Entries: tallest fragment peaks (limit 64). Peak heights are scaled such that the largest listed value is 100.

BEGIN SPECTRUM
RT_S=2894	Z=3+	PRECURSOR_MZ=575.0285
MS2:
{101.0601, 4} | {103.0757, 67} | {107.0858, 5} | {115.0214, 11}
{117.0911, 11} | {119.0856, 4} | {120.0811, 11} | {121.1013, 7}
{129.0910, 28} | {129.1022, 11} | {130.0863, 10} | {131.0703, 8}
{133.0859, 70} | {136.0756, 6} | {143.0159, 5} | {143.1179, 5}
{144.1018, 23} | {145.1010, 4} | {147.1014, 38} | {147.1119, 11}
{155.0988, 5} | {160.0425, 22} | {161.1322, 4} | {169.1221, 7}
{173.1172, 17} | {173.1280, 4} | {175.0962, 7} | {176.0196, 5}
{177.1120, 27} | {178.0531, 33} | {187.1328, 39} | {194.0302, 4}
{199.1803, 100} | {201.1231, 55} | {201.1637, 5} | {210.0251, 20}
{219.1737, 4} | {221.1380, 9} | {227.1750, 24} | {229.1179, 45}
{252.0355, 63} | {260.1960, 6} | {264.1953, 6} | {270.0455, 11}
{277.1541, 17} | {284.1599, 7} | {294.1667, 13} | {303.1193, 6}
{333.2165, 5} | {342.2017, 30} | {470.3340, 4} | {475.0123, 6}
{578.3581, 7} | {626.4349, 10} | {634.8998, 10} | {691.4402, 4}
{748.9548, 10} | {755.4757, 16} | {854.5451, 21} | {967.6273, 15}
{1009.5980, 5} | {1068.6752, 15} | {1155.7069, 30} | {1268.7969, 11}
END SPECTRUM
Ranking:
1. LIDILSTLVERPLIK	0.99
PTMs: none; Monoisotopic mass: 1722.0655 Da; Error: -1.1 ppm; Share of listed intensity explained: 31%; Observed mass: 1722.064 Da; Order not shown by the fragments: P12-L13
Matched peaks: y1-H2O 129.1022 | y1-NH3 130.0863 | y1 147.1119 | a2 199.1803 | b2 227.1750 | y2 260.1960 | b3 342.2017 | y4 470.3340 | y10++ 578.3581 | y5 626.4349 | y11++ 634.8998 | y12++ 691.4402 | y13++ 748.9548 | y6 755.4757 | y7 854.5451 | y8 967.6273 | y9 1068.6752 | y10 1155.7069 | y11 1268.7969

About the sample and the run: organism=Macrostomum lignano. Sample details: strain: DV1; material: adhesive footprints. Proteolysis: trypsin. The measurements used Q Exactive as the mass spectrometer and HCD for fragmentation.